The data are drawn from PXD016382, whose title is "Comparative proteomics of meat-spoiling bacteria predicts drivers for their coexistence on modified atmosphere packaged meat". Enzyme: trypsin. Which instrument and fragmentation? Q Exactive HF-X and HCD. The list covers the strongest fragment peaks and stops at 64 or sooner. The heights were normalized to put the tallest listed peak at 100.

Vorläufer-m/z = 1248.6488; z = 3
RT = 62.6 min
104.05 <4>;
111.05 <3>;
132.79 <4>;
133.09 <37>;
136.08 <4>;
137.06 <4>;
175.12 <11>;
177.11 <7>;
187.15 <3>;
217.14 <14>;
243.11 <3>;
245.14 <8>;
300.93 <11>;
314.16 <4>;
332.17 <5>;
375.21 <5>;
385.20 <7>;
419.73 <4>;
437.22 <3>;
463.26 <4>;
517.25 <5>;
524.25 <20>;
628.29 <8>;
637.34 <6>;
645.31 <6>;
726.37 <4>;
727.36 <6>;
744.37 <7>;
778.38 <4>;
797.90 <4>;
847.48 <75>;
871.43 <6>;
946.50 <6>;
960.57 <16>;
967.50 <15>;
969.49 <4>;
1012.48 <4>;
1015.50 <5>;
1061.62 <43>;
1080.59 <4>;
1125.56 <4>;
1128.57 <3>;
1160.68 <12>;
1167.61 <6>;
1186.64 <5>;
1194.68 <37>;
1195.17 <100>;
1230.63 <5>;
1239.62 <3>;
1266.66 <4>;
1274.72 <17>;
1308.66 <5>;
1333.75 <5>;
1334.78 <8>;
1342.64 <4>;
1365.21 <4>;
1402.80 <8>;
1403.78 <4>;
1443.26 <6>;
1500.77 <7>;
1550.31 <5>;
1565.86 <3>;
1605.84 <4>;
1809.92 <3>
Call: MLSANQVDGVIAGSHNLNIDEYQNVTLPIISFDR, 0.99
Modifications: none; Calculated monoisotopic mass: 3742.8625 Da; Mass error: +16.6 ppm; Matched intensity: 53%; Backbone bonds with an ion: 21 of 33; Neutral mass: 3742.925 Da; Order not fixed by the main ion series: M1-L2, A4-N5, G9-V10, A12-N16, L17-I19, D20-E21, P28-I29, F32-D33
Annotated peaks:
847.48	y(7)
1061.62	y(9)
524.25	y(4)
1274.72	y(11)
960.57	y(8)
217.14	a(2)
1160.68	y(10)
175.12	y(1)
245.14	b(2)
628.29	b(6)-NH3
1402.80	y(12)
1500.77	y(27)++
744.37	b(7)
385.20	b(4)-H2O
727.36	b(7)-NH3
637.34	y(5)
645.31	b(6)
1443.26	y(26)++
1308.66	y(23)++
332.17	b(3)
1550.31	y(28)++
1015.50	b(10)
517.25	b(5)
797.90	b(16)++
314.16	b(3)-H2O
1365.21	y(24)++
104.05	immonium M
136.08	immonium Y
1605.84	y(29)-NH3++
726.37	b(7)-H2O
1565.86	y(13)
1128.57	b(11)
437.22	y(3)
1809.92	y(15)
243.11	NQ internal
1239.62	b(13)-NH3